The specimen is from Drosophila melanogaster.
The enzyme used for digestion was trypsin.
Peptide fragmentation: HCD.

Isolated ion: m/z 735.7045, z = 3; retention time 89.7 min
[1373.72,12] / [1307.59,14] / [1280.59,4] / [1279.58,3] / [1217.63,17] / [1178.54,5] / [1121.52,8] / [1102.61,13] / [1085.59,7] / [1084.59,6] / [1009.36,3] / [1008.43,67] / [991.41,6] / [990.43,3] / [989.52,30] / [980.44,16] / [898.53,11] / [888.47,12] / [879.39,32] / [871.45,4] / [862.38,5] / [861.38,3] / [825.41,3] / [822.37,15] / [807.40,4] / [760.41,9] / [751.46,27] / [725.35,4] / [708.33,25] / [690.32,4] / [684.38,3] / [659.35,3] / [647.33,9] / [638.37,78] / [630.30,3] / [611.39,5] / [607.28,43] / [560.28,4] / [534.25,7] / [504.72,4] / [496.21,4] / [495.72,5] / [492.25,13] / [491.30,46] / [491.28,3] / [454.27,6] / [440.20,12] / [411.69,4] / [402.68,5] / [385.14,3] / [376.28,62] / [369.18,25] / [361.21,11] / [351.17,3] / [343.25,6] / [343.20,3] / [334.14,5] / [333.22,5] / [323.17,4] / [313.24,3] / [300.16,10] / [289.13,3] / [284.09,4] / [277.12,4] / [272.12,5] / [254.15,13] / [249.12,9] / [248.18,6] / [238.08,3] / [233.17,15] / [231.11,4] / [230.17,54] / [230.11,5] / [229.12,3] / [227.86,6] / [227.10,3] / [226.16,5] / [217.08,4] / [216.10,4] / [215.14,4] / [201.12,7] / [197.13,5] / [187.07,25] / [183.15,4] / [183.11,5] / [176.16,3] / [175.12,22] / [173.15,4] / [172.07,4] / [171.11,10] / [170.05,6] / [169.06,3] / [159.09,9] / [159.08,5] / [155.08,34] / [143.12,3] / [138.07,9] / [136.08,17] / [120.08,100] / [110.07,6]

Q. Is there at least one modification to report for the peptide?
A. Yes, as follows: a TMT 6/10/11-plex tag on the N-terminus and a TMT 6/10/11-plex tag on K15.

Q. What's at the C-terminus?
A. Lysine, symbol K.

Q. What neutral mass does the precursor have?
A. It comes to 2204.092 Da, via (m/z − 1.00728) × 3.

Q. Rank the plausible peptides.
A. {"[+229.1629]-MMDTNGELGEFLFDK[+229.1629]": "99%"}

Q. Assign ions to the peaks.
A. immonium F 120.08, int LG-CO 143.12, int GE-CO 159.08, int GE-H2O 169.06, int LG 171.11, int NG 172.07, int GE 187.07, int TN 216.10, int DT 217.08, cleaved tag 230.17, int EF-CO 249.12, int EF 277.12, int GEL 300.16, a_1 333.22, int GEF 334.14, b_1 361.21, y_1 376.28, y_2 491.30, b_2 492.25, b_3 607.28, y_3 638.37, b_4-H2O 690.32, b_4 708.33, y_4 751.46, b_5 822.37, b_6-H2O 861.38, b_6 879.39, y_5 898.53, a_7 980.44, b_7-H2O 990.43, b_7-NH3 991.41, b_7 1008.43, y_7 1084.59, y_7 isotope 1085.59, b_8 1121.52, b_9 1178.54, a_10 1279.58, a_10 isotope 1280.59, b_10 1307.59

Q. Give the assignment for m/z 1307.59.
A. m/z 1307.59 is labelled b_10, which refers to the first 10 residues (MMDTNGELGE), charge 1+.

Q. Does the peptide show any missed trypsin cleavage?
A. No missed cleavages.